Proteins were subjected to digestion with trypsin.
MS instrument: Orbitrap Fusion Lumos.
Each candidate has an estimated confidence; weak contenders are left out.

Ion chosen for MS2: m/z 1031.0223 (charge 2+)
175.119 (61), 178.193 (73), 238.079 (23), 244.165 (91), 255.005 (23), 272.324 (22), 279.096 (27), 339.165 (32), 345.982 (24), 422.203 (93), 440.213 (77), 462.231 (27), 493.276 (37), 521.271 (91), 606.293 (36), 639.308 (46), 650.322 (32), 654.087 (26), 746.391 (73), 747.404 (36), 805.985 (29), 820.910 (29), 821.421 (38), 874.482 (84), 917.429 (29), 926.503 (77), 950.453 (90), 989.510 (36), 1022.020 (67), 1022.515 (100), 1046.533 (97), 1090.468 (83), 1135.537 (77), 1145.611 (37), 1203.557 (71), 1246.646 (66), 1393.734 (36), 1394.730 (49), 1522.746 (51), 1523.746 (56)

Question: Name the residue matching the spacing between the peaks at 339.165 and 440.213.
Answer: They sit 101.048 apart, and that matches threonine (T) (residue mass 101.048).

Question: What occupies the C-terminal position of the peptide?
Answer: Residue: arginine (R).

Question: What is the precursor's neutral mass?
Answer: The m/z less the proton mass (1.00728), all multiplied by 2, is 2060.030 Da.

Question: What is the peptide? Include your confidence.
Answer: (pyro)-QVGATVEFTVGDKPVNNFR (prob. 0.99)

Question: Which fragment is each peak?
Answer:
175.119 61 y1
178.193 73 ?
238.079 23 ?
244.165 91 ?
255.005 23 ?
272.324 22 ?
279.096 27 ?
339.165 32 b4
345.982 24 ?
422.203 93 b5-H2O
440.213 77 b5
462.231 27 ?
493.276 37 ?
521.271 91 b6-H2O
606.293 36 ?
639.308 46 ?
650.322 32 b7-H2O
654.087 26 ?
746.391 73 y6
747.404 36 ?
805.985 29 ?
820.910 29 ?
821.421 38 ?
874.482 84 y7
917.429 29 ?
926.503 77 ?
950.453 90 ?
989.510 36 y8
1022.020 67 prec-H2O²⁺
1022.515 100 prec-NH3²⁺
1046.533 97 y9
1090.468 83 ?
1135.537 77 ?
1145.611 37 y10
1203.557 71 ?
1246.646 66 y11
1393.734 36 y12
1394.730 49 y12 13C
1522.746 51 y13
1523.746 56 y13 13C